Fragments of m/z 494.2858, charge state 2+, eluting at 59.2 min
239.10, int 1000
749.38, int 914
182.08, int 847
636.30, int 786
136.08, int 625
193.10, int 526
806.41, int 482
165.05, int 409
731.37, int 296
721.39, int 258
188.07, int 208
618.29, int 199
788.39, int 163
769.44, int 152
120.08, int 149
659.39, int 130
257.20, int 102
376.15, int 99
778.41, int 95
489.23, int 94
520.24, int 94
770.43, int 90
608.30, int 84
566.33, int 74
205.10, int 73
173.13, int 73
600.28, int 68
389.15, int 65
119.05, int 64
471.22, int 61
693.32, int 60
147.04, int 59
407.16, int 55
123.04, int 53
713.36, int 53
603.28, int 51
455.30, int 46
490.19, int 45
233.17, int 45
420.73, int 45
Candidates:
1) VTQGGKVIW, probability 90%
Elemental formula: C46H74N12O12
Theoretical neutral mass: 986.5549 Da
Mass error: +2.2 ppm
Bond coverage: 2 of 8
Neutral mass: 986.557 Da
Explained peaks: 205.10: y1, 659.39: y6, 770.43: y7-NH3, 173.13: a2

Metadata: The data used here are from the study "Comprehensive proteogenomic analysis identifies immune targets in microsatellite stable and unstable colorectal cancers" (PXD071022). The biological material was derived from Homo sapiens. Frozen tumour tissue was homogenised and lysed in CHAPS. MHC I complexes were immunoprecipitated with W6/32, eluted with acid and peptides desalted on C18 stage tips. Runs used a nanoLC Aurora 25 cm C18 column with a 106 min gradient on an Orbitrap Ascend in DDA mode. Conditions of this sample: material: primary tumor tissue (colon); clinical group: colorectal adenocarcinoma; extract: HLA class I peptides (W6/32 immunoprecipitation). There was no protease digestion in this experiment. The peptides were measured on Orbitrap Ascend.